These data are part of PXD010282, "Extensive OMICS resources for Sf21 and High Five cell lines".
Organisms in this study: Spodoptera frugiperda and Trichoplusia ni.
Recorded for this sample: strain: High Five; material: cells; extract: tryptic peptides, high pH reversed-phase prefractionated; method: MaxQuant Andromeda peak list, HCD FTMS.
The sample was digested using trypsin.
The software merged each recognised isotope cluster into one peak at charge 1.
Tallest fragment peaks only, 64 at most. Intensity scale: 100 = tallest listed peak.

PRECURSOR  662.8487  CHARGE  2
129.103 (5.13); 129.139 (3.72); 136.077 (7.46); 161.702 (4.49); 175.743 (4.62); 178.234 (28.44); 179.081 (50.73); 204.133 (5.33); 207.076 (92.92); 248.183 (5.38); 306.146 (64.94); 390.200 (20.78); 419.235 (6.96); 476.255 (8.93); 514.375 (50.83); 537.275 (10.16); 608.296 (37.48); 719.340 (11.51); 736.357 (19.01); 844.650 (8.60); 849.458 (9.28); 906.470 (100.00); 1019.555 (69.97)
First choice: [+43.0058]-YVLGLQAFEGGK (fairly high, 90%)
Modified residues: carbamylation on the N-terminus
Molecular formula: C61H93N15O18
Precursor mass error: +0.4 ppm
Share of listed intensity explained: 83%
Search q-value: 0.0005
Annotated peaks:
129.103 (5.13) y(1)-H2O; 129.139 (3.72) ?; 136.077 (7.46) Imm-Y; 161.702 (4.49) ?; 175.743 (4.62) ?; 178.234 (28.44) ?; 179.081 (50.73) a(1); 204.133 (5.33) y(2); 207.076 (92.92) b(1); 248.183 (5.38) ?; 306.146 (64.94) b(2); 390.200 (20.78) y(4); 419.235 (6.96) b(3); 476.255 (8.93) b(4); 514.375 (50.83) ?; 537.275 (10.16) y(5); 608.296 (37.48) y(6); 719.340 (11.51) y(7)-NH3; 736.357 (19.01) y(7); 844.650 (8.60) ?; 849.458 (9.28) y(8); 906.470 (100.00) y(9); 1019.555 (69.97) y(10)